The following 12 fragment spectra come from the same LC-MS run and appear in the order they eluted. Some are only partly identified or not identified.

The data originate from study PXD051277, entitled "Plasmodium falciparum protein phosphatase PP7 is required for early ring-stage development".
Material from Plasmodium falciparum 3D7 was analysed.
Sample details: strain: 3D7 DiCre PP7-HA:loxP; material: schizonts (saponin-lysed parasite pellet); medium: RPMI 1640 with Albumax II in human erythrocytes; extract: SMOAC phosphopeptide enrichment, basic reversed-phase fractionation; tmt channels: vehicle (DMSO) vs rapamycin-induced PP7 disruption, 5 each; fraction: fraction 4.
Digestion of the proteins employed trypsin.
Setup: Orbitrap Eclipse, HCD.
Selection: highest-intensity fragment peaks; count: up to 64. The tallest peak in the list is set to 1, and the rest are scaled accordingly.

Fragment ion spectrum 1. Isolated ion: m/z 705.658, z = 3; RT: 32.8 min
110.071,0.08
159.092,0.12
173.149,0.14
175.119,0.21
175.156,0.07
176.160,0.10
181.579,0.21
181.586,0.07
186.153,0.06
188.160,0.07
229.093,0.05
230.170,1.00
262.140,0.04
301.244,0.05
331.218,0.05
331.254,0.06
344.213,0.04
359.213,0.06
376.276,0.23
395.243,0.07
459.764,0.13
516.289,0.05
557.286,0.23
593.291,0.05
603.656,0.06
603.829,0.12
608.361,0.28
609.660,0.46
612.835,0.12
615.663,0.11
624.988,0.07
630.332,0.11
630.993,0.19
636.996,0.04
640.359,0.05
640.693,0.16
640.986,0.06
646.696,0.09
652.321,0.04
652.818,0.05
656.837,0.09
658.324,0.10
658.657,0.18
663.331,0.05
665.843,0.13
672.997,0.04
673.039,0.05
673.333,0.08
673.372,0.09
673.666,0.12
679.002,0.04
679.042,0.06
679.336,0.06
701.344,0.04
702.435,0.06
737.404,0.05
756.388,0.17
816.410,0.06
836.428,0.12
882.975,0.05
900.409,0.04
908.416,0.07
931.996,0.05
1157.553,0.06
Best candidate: (tmt)-ETSRNSS(ph)NNWNNNIR
Conf.: very low
Other possibilities: (tmt)-ETS(ph)RNSSNNWNNNIR (very low); (tmt)-ETSRNS(ph)SNNWNNNIR (very low); (tmt)-ET(ph)SRNSSNNWNNNIR (very low)
The site of the modification is ambiguous.
Precursor neutral mass: 2113.952 Da
Matched peaks, assuming the first: 175.119 y1; 516.289 y4; 630.332 y5; 816.410 y6; 359.213 b1; 331.218 a1; 672.997 p-H3PO4^3; 159.092 imm(W); 230.170 cleaved tag; 673.333 p-H3PO4^3 13C; 673.666 p-H3PO4^3 13C2

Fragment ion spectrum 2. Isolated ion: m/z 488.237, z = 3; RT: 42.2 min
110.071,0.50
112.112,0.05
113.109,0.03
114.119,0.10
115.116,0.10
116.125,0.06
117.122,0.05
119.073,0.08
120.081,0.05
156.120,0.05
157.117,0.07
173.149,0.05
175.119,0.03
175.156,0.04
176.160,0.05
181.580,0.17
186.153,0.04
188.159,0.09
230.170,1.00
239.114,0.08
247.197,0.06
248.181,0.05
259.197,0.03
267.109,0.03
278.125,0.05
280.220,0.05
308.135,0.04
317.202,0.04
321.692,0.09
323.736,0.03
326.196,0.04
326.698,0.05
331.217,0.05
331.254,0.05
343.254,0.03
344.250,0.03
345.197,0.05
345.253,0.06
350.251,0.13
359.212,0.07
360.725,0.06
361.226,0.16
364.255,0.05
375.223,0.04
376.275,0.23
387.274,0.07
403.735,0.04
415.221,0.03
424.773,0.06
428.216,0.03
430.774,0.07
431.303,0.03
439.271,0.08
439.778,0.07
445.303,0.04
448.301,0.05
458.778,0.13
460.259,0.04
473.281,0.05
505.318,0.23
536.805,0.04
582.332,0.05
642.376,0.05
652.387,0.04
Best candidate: no confident match
Precursor neutral mass: 1461.689 Da

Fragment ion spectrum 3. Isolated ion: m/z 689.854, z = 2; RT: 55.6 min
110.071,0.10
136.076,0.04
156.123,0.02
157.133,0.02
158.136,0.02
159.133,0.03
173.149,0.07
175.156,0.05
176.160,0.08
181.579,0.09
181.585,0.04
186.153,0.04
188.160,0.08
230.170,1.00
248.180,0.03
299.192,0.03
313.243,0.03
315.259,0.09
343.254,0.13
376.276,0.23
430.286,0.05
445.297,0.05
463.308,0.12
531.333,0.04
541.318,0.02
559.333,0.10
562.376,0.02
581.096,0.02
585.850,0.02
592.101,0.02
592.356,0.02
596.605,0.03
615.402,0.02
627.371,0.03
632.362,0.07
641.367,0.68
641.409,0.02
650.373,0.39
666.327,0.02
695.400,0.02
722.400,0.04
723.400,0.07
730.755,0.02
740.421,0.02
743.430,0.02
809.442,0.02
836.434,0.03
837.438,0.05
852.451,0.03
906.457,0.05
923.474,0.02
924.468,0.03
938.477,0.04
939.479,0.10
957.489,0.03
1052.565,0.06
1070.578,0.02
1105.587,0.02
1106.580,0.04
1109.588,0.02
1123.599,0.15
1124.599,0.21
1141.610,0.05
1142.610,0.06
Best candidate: (tmt)-LSEYNS(ph)K(tmt)
Conf.: high
Protein match: Rab GTPase activator, putative (PF3D7_1467900, Q8IKF8)
Organism: Plasmodium falciparum
Precursor neutral mass: 1377.693 Da
Matched peaks: 376.276 y1; 343.254 b1; 430.286 b2; 559.333 b3; 836.434 b5; 445.297 y2-H3PO4; 938.477 y6-H3PO4; 541.318 b3-H2O; 315.259 a1; 531.333 a3; 136.076 imm(Y); 230.170 cleaved tag

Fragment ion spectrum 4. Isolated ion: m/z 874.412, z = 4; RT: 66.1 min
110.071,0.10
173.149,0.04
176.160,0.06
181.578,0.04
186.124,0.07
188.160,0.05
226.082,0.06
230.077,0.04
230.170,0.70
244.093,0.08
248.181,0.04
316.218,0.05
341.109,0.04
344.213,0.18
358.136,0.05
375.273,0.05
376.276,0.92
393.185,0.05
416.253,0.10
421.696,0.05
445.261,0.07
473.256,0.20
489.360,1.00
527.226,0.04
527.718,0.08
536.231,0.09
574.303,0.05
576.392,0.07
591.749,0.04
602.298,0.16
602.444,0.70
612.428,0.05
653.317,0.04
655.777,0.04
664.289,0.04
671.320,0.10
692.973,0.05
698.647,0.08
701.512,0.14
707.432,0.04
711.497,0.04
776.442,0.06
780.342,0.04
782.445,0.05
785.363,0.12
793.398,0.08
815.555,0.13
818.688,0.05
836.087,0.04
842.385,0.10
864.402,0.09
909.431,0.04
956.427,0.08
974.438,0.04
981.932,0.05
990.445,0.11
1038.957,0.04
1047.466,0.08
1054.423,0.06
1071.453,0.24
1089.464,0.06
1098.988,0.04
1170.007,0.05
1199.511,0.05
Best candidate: unidentified
Precursor neutral mass: 3493.619 Da

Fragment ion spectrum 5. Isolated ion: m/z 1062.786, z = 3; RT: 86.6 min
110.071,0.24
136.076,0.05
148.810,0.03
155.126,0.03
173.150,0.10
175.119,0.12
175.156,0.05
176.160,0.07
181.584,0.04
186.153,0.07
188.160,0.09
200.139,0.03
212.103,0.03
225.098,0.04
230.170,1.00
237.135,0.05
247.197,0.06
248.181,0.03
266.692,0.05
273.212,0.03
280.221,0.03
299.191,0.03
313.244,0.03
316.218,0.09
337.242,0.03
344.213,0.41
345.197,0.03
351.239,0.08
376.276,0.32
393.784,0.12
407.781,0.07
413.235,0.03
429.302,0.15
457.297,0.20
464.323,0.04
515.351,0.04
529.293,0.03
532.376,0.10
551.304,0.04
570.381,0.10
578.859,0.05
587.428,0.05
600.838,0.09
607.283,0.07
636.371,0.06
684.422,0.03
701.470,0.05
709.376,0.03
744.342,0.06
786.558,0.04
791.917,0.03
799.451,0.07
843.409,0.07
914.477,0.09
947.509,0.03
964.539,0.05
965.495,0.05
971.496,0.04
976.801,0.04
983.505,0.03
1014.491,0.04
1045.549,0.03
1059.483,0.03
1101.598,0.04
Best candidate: (tmt)-K(tmt)NILNDDGSSDGNDT(ph)DVHS(ph)M(ox)FDR
Conf.: very low
Other possibilities: (tmt)-K(tmt)NILNDDGSS(ph)DGNDT(ph)DVHSM(ox)FDR (very low); (tmt)-K(tmt)NILNDDGS(ph)S(ph)DGNDTDVHSM(ox)FDR (very low); (tmt)-K(tmt)NILNDDGSS(ph)DGNDTDVHS(ph)M(ox)FDR (very low)
The site of the modification is ambiguous.
Precursor neutral mass: 3185.336 Da
Matched peaks, assuming the first: 175.119 y1; 587.428 b1; 701.470 b2; 351.239 b2^2; 407.781 b3^2; 464.323 b4^2; 578.859 b6^2; 636.371 b7^2; 786.558 a3; 110.071 imm(H); 230.170 cleaved tag

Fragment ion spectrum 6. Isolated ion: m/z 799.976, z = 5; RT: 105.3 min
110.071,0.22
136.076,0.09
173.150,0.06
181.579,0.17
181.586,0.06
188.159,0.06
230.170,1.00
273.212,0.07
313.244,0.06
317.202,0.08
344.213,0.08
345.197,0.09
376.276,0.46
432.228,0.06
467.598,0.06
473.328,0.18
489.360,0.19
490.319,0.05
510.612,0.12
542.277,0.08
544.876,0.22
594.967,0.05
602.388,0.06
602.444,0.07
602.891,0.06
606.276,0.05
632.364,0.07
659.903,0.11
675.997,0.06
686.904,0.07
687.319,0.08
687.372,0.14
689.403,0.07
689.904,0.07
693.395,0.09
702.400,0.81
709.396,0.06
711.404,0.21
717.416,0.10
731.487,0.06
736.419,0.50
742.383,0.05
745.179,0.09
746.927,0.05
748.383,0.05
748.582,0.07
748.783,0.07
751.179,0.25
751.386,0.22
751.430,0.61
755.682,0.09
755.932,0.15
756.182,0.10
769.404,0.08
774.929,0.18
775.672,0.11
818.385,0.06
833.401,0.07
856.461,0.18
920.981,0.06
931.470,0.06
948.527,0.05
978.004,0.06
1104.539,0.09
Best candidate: unknown
Precursor neutral mass: 3994.844 Da

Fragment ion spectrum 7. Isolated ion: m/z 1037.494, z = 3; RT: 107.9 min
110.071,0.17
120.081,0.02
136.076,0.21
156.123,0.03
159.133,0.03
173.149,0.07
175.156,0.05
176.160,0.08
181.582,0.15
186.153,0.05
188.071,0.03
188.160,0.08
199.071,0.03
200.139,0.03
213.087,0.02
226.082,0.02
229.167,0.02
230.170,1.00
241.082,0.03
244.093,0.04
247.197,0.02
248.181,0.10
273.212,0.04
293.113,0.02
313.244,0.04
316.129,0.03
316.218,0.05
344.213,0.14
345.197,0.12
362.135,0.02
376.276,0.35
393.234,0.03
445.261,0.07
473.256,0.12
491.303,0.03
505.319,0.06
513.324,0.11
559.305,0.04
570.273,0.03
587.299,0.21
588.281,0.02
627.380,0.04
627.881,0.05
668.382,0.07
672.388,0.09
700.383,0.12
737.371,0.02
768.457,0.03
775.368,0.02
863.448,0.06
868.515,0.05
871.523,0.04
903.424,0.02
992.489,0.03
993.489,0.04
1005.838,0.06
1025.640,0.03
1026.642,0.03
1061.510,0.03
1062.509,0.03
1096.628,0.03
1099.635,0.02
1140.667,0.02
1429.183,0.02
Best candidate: unassigned
Precursor neutral mass: 3109.460 Da

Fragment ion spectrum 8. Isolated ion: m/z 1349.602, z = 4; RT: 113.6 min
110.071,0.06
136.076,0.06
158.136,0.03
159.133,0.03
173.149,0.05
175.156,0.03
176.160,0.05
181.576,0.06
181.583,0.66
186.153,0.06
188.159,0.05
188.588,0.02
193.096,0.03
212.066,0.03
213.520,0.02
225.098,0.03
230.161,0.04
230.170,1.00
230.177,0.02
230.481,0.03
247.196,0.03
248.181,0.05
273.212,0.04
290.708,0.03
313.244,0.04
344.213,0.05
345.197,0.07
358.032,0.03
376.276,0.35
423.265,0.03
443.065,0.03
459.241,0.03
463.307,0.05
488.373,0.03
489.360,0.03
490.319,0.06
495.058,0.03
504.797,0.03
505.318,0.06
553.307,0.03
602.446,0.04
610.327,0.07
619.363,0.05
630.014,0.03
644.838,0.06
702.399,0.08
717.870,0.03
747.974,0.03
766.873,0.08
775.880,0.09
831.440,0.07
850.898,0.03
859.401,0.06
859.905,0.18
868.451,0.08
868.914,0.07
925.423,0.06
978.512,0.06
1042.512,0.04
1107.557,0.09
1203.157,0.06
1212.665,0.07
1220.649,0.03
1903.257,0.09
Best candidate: unidentified
Precursor neutral mass: 5394.379 Da

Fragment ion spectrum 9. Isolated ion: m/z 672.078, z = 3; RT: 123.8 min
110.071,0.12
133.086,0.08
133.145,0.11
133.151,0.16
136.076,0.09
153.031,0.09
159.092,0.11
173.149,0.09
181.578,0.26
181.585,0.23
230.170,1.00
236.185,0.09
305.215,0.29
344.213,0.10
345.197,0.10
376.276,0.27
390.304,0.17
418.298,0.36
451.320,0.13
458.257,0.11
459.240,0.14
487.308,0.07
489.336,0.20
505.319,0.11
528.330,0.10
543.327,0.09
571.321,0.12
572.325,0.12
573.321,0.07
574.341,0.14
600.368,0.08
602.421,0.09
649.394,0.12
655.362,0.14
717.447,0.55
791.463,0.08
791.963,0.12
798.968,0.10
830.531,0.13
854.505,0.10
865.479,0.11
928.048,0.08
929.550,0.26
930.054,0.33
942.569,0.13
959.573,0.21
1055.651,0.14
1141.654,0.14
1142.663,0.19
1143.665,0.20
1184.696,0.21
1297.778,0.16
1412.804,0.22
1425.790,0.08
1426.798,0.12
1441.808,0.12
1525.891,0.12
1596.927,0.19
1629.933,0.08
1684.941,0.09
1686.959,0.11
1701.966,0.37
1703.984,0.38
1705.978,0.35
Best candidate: (tmt)-GSLPK(tmt)ENINNLK(tmt)
Conf.: very low
Precursor neutral mass: 2013.212 Da
Matched peaks: 376.276 y1; 717.447 y4; 830.531 y5; 487.308 b3; 1184.696 b7; 1297.778 b8; 649.394 b8^2; 1525.891 b10; 230.170 cleaved tag

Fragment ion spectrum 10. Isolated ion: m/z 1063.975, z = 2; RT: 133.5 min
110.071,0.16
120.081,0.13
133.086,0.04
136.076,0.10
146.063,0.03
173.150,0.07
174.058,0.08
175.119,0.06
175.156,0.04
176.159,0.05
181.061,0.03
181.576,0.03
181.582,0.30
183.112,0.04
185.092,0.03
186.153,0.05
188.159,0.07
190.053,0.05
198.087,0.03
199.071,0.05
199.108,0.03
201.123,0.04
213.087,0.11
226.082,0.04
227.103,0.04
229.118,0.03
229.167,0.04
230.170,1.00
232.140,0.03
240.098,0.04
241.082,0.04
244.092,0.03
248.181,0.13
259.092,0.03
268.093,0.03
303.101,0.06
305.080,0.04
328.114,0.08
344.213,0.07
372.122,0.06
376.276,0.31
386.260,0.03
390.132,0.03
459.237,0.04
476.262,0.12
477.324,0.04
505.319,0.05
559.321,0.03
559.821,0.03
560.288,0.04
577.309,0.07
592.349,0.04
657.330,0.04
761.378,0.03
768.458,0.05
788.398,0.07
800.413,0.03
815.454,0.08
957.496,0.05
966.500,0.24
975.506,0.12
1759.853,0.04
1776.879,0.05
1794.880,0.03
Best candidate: (ac)-MESLS(ph)IEK(tmt)NS(ph)TPFGR
Conf.: moderate
Other possibilities: (ac)-MES(ph)LSIEK(tmt)NS(ph)TPFGR (very low); (ac)-MESLS(ph)IEK(tmt)NST(ph)PFGR (very low)
The site of the modification is ambiguous.
Protein match: DNA replication licensing factor MCM3 (PF3D7_0527000, Q8I3J5)
Organism: Plasmodium falciparum
Precursor neutral mass: 2125.935 Da
Matched peaks, assuming the first: 175.119 y1; 232.140 y2; 476.262 y4; 577.309 y5; 174.058 b1; 303.101 b2; 390.132 b3; 459.237 y4-NH3; 560.288 y5-NH3; 559.321 y8-H3PO4^2; 372.122 b3-H2O; 146.063 a1; 120.081 imm(F); 230.170 cleaved tag; 559.821 y8-H3PO4^2 13C

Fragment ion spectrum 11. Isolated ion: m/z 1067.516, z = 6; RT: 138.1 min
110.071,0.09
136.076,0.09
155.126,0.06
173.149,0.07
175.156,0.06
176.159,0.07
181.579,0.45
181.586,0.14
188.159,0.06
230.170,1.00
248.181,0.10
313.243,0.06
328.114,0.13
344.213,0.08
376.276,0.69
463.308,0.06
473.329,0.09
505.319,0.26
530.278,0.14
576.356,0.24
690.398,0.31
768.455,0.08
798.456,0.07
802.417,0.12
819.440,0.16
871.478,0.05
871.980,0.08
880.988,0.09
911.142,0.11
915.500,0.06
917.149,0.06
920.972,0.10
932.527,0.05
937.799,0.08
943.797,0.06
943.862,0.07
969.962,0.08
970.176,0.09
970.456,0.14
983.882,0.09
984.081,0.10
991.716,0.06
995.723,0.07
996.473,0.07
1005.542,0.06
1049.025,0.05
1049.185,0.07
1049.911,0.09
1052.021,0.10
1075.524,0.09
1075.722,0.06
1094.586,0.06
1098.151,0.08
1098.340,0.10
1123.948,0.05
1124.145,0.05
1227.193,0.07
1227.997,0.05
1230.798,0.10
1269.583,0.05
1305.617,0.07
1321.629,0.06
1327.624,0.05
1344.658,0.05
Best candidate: none found
Precursor neutral mass: 6399.052 Da

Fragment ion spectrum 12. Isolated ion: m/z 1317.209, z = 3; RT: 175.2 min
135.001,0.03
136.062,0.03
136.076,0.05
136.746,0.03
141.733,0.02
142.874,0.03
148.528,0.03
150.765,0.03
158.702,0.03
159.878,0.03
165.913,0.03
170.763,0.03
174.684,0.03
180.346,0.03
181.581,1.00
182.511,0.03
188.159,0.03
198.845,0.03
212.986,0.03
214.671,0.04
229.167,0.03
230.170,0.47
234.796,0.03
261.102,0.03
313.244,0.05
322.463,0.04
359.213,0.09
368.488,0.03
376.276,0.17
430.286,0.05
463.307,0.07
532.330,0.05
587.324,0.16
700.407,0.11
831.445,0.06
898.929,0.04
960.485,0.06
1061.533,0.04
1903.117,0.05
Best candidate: no reliable match
Precursor neutral mass: 3948.605 Da